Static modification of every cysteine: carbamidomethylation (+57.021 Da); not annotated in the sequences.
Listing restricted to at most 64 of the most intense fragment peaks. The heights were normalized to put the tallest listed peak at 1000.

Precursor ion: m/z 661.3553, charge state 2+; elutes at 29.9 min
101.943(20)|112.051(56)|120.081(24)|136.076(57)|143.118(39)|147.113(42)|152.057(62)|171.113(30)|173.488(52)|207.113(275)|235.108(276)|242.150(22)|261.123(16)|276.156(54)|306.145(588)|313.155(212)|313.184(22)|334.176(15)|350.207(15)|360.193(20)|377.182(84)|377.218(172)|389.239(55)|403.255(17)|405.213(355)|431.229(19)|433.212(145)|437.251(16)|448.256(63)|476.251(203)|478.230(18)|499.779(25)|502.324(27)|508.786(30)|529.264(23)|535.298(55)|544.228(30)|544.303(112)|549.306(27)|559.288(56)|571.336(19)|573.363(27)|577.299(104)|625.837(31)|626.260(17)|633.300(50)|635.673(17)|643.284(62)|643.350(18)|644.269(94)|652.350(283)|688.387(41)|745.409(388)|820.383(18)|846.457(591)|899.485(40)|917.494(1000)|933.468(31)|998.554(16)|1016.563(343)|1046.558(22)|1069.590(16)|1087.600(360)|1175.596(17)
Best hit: AYAVATGDALLEK (confident)
Chemical formula: C59H96N14O20; Calculated mass: 1320.6925 Da; Cleavages seen: 12 of 12; Species: Homo sapiens; Measured neutral mass: 1320.696 Da; Residues whose order the peaks leave open: none
Interpreted peaks: 917.494 y9+; 846.457 y8+; 306.145 b3+; 745.409 y7+; 1087.600 y11+; 405.213 b4+; 1016.563 y10+; 652.350 parent-H2O++; 235.108 b2+; 207.113 a2+; 476.251 b5+; 377.218 a4+; 544.303 y11++; 577.299 b6+; 448.256 a5+; 136.076 imm Y; 559.288 b6-H2O+; 535.298 y11-H2O++; 389.239 y3+; 276.156 y2+; 147.113 y1+; 688.387 y6+; 899.485 y9-H2O+; 143.118 int. AV-CO; 933.468 b10+; 625.837 y12++; 508.786 y10++; 171.113 int. AV; 549.306 a6+; 573.363 y5+; 502.324 y4+; 499.779 y10-H2O++; 1046.558 b11+; 242.150 int. AVA; 820.383 b9+; 1175.596 b12+; 998.554 y10-H2O+; 1069.590 y11-H2O+; 334.176 int. YAV

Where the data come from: The sample material stems from Homo sapiens. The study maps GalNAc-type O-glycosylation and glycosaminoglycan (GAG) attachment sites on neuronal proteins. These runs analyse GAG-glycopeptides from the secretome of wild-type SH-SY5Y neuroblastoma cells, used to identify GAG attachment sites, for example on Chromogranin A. The sample: strain: SH-SY5Y; material: conditioned culture medium (secretome); genotype: wild type; medium: serum-free RPMI. The digest was prepared with trypsin. For these measurements the instrument was Orbitrap Fusion and fragmentation was done by HCD.